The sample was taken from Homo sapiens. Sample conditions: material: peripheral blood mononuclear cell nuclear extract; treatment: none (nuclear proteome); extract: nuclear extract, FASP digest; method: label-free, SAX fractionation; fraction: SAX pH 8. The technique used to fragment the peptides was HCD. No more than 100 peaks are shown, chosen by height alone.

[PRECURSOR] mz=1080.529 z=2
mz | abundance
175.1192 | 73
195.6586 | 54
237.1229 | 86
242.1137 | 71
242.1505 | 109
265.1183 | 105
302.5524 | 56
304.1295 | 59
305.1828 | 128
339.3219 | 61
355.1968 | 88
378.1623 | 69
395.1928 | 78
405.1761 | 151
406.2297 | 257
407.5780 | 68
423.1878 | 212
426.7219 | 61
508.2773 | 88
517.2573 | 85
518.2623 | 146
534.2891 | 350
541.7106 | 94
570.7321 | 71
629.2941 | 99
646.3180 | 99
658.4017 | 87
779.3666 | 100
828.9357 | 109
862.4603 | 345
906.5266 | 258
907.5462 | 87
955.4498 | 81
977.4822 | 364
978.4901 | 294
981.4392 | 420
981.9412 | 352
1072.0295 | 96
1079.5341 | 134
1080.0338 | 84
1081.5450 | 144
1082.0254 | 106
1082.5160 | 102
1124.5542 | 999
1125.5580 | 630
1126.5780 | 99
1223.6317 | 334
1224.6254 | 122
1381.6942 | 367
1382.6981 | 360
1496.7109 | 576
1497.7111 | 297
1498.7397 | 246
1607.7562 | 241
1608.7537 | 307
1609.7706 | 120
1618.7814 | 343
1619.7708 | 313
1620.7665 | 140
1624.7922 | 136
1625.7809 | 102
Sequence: YTGTLQDGTVFDTNIQTSAK, probability 99%
Molecular formula: C93H146N24O35; Theoretical neutral mass: 2159.0382 Da; Matched intensity: 64%; Bond coverage: 12 of 19; Protein: Peptidyl-prolyl cis-trans isomerase FKBP3 (FKBP3, Q00688); Position in protein: 135-154; Species: Homo sapiens; Residues the ladder does not order: Y1-T2, G3-T4, G8-T9, T13-I15, S18-K20
Explained peaks: 1124.5542 = y10 | 1125.5580 = y10 M+1 | 1496.7109 = y14 | 1381.6942 = y13 | 977.4822 = y9 | 1382.6981 = y13 M+1 | 534.2891 = y5 | 862.4603 = y8 | 1223.6317 = y11 | 1608.7537 = b15-H2O | 1497.7111 = y14 M+1 | 978.4901 = y9 M+1 | 406.2297 = y4 | 1607.7562 = y15-NH3 | 423.1878 = b4 | 405.1761 = b4-H2O | 518.2623 = b5-H2O | 1624.7922 = y15 | 305.1828 = y3 | 1224.6254 = y11 M+1 | 1609.7706 = b15-H2O M+1 | 242.1505 = int LQ | 265.1183 = b2 | 779.3666 = b7 | 646.3180 = b6-H2O | 1072.0295 = precursor-NH3 2+ | 237.1229 = a2 | 517.2573 = y5-NH3 | 395.1928 = a4 | 304.1295 = b3-H2O